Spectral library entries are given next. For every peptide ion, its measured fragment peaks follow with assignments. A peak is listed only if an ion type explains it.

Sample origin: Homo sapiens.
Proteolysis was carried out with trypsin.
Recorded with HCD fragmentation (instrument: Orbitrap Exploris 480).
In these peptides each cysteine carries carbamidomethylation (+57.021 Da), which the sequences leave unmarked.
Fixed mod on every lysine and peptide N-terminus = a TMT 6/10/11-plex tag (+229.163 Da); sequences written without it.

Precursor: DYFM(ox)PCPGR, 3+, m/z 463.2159
add_peak(112.087, 5) [immonium R-NH3]
add_peak(120.081, 86) [immonium F]
add_peak(136.076, 7) [immonium Y]
add_peak(158.093, 8) [y(1)-NH3]
add_peak(175.119, 25) [y(1)]
add_peak(215.114, 4) [y(2)-NH3]
add_peak(230.096, 13) [internal-PC-CO]
add_peak(230.170, 21) [intact tag]
add_peak(258.090, 11) [internal-PC]
add_peak(312.166, 24) [y(3)-NH3]
add_peak(329.193, 50) [y(3)]
add_peak(345.196, 40) [b(1)]
add_peak(441.883, 16) [prec-CH4SO^3]
add_peak(480.265, 31) [a(2)]
add_peak(489.224, 14) [y(4)]
add_peak(508.260, 100) [b(2)]
add_peak(586.276, 79) [y(5)]
add_peak(627.333, 35) [a(3)]
add_peak(655.329, 74) [b(3)]
Confidence: very strong, 99%

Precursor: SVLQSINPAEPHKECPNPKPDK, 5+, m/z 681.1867
add_peak(169.097, 17) [internal-PA]
add_peak(212.103, 15) [internal-NP]
add_peak(230.170, 74) [intact tag]
add_peak(298.141, 14) [internal-PAE]
add_peak(376.276, 50) [y(1)]
add_peak(416.271, 69) [b(2)]
add_peak(521.836, 45) [y(5)^2]
add_peak(529.355, 100) [b(3)]
add_peak(588.356, 68) [y(3)]
add_peak(627.386, 25) [y(7)^2]
add_peak(627.887, 29) [y(7)^2 M+1]
add_peak(657.412, 76) [b(4)]
add_peak(712.075, 29) [y(12)^3]
add_peak(726.436, 56) [b(5)-H2O]
add_peak(744.445, 94) [b(5)]
add_peak(857.533, 15) [b(6)]
add_peak(971.574, 22) [b(7)]
add_peak(1042.672, 16) [y(5)]
Confidence: very strong, 99%

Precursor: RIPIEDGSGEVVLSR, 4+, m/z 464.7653
add_peak(158.092, 10) [y(1)-NH3]
add_peak(175.119, 34) [y(1)]
add_peak(187.071, 11) [internal-GE]
add_peak(230.170, 12) [intact tag]
add_peak(245.124, 21) [y(2)-NH3]
add_peak(262.151, 38) [y(2)]
add_peak(357.224, 8) [y(3)-H2O]
add_peak(358.208, 9) [y(3)-NH3]
add_peak(375.235, 94) [y(3)]
add_peak(386.269, 7) [b(1)]
add_peak(419.771, 12) [b(5)^2]
add_peak(474.303, 87) [y(4)]
add_peak(477.284, 55) [b(6)^2]
add_peak(482.329, 11) [b(2)-NH3]
add_peak(505.795, 20) [b(7)^2]
add_peak(540.306, 17) [b(8)-H2O^2]
add_peak(549.311, 31) [b(8)^2]
add_peak(568.817, 12) [b(9)-H2O^2]
add_peak(573.372, 24) [y(5)]
add_peak(577.822, 64) [b(9)^2]
add_peak(642.343, 100) [b(10)^2]
add_peak(691.877, 8) [b(11)^2]
add_peak(1154.634, 11) [b(9)]
add_peak(1283.682, 13) [b(10)]
Confidence: very strong, 99%

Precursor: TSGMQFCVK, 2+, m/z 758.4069
add_peak(120.081, 9) [immonium F]
add_peak(230.170, 100) [intact tag]
add_peak(303.223, 9) [a(1)]
add_peak(331.218, 12) [b(1)]
add_peak(376.276, 45) [y(1)]
add_peak(475.269, 9) [b(3)]
add_peak(475.345, 11) [y(2)]
add_peak(578.319, 8) [a(4)]
add_peak(606.315, 10) [b(4)]
add_peak(617.365, 11) [y(3)-H2O]
add_peak(635.375, 17) [y(3)]
add_peak(734.372, 20) [b(5)]
add_peak(782.439, 16) [y(4)]
add_peak(853.445, 6) [a(6)]
add_peak(881.436, 6) [b(6)]
add_peak(910.501, 8) [y(5)]
add_peak(1140.541, 6) [b(8)]
add_peak(1185.583, 7) [y(8)]
add_peak(1186.587, 7) [y(8) M+1]
Confidence: very strong, 99%

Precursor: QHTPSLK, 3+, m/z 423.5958
add_peak(110.071, 50) [immonium H]
add_peak(157.097, 12) [internal-PS-CO]
add_peak(185.092, 11) [internal-PS]
add_peak(230.170, 35) [intact tag]
add_peak(248.147, 33) [b(2)^2]
add_peak(289.665, 7) [b(3)-H2O^2]
add_peak(298.671, 19) [b(3)^2]
add_peak(330.233, 22) [a(1)]
add_peak(337.226, 13) [y(4)^2]
add_peak(358.229, 83) [b(1)]
add_peak(376.276, 60) [y(1)]
add_peak(381.708, 9) [b(5)-H2O^2]
add_peak(417.591, 22) [prec-H2O^3]
add_peak(447.271, 4) [y(6)-H2O^2]
add_peak(467.292, 23) [a(2)]
add_peak(489.359, 50) [y(2)]
add_peak(495.288, 65) [b(2)]
add_peak(558.382, 8) [y(3)-H2O]
add_peak(568.342, 11) [a(3)]
add_peak(576.391, 100) [y(3)]
add_peak(578.325, 5) [b(3)-H2O]
add_peak(596.339, 13) [b(3)]
add_peak(655.433, 5) [y(4)-H2O]
add_peak(673.444, 70) [y(4)]
Confidence: very strong, 99%